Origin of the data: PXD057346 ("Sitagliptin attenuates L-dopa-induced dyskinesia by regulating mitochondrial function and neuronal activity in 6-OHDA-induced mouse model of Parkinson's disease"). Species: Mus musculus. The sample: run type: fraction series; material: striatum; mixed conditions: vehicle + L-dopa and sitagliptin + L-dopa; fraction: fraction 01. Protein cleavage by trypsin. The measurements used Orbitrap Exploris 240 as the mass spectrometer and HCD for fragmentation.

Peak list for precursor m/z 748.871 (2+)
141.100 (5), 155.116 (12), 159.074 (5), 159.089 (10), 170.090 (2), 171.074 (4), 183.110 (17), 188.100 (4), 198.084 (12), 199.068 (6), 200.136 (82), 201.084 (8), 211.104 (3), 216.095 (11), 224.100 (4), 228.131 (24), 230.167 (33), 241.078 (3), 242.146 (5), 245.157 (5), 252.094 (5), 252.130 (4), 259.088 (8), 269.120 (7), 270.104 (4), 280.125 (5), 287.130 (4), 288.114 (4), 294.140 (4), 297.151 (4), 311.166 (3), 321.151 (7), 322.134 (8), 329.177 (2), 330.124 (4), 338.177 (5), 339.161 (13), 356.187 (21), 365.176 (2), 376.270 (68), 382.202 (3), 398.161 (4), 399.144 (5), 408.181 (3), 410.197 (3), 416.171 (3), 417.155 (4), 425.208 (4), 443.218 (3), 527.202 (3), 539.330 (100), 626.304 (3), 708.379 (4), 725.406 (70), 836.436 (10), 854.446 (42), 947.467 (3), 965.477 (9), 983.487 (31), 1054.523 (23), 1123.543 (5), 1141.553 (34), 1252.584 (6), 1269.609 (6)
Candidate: NLQSAEEWYK[+229.1629] (0.99)
Modified residues: a TMT 6/10/11-plex tag on K10 | Formula: C65[13C]4H102N15[15N]O21 | Calculated mass: 1495.7510 Da | Share of listed intensity explained: 86% | Backbone bonds with an ion: 8 of 9 | Precursor neutral mass: 1495.727 Da | Residues the ladder does not order: N1-L2
Labelled peaks:
- 539.33: y2
- 200.14: a2
- 725.41: y3
- 376.27: y1
- 854.45: y4
- 1141.55: y7
- 230.17: whole tag
- 983.49: y5
- 228.13: b2
- 1054.52: y6
- 356.19: b3
- 339.16: b3-NH3
- 198.08: int QS-H2O
- 216.10: int QS
- 836.44: y4-H2O
- 159.09: W immonium
- 965.48: y5-H2O
- 201.08: int AE
- 259.09: int EE
- 269.12: int QSA-H2O
- 1269.61: y8
- 1252.58: y8-NH3
- 159.07: int SA
- 242.15: int LQ
- 1123.54: y7-H2O
- 338.18: b3-H2O
- 417.16: int SAEE
- 288.11: int SAE
- 425.21: b4-H2O
- 330.12: int AEE
- 287.13: int QSA
- 188.10: int QS-CO
- 270.10: int SAE-H2O
- 708.38: y3-NH3
- 311.17: int LQS-H2O
- 241.08: int EE-H2O
- 626.30: y8-H2O^2
- 443.22: b4
- 211.10: b2-NH3
- 416.17: int QSAE
- 329.18: int LQS